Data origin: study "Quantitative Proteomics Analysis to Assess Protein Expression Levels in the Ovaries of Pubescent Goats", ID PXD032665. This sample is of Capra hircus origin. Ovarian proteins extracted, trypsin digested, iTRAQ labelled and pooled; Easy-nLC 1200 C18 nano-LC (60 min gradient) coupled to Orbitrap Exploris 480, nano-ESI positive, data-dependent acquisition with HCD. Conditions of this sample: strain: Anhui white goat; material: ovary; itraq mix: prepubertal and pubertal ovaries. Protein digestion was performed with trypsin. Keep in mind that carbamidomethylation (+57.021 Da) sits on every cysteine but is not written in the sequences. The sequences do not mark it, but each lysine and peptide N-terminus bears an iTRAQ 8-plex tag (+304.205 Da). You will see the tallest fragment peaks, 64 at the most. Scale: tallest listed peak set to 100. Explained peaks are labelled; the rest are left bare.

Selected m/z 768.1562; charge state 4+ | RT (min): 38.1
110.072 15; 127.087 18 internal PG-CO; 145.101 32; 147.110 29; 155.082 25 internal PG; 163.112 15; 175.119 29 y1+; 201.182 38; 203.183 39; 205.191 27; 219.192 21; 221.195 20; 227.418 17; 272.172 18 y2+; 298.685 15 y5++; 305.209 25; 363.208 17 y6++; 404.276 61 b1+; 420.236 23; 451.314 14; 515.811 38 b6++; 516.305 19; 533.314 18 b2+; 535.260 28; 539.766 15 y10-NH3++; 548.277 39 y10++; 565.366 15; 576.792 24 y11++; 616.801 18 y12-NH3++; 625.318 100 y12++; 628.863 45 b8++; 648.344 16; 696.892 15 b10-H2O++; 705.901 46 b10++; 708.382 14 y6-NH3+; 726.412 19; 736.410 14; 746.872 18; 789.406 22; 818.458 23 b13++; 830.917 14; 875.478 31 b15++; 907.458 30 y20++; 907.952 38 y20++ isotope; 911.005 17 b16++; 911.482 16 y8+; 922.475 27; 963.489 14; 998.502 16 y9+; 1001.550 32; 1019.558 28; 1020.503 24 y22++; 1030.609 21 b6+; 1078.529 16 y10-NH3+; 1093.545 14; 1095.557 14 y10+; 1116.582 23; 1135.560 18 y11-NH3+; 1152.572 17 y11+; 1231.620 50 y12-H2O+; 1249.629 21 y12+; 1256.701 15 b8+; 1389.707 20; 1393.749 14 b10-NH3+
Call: VELLRDPEPGPAGGGAPGPSGEEAPRPR
Certainty: high, 99%
Modified residues: only the fixed ones | Theoretical neutral mass: 3068.5946 Da | Matched intensity: 59% | Bonds covered: 16 of 27 | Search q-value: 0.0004 | Order not fixed by the main ion series: L3-D6, P7-E8, P9-G10, P11-G13, G21-E22, A24-R26